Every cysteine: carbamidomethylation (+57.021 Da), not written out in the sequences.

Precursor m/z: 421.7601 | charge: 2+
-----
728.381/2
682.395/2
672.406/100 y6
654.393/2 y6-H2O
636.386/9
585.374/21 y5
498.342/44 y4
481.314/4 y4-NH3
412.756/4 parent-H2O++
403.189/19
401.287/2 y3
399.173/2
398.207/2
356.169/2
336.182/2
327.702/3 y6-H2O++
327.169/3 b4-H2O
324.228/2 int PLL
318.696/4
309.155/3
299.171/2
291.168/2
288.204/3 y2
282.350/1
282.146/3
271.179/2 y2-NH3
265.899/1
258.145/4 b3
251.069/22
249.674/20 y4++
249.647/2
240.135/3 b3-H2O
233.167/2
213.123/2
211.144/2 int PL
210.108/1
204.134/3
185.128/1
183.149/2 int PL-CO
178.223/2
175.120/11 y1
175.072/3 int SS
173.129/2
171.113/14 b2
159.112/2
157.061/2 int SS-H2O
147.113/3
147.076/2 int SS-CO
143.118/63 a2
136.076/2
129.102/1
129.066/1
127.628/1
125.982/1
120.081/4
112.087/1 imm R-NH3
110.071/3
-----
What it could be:
1. GLSSPLLR: 0.99
Formula: C37H67N11O11; Precursor mass error: +4.1 ppm; Precursor neutral mass: 841.506 Da

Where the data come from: The peptides result from digestion with trypsin. Mass spectrometer Orbitrap Fusion Lumos, fragmentation HCD.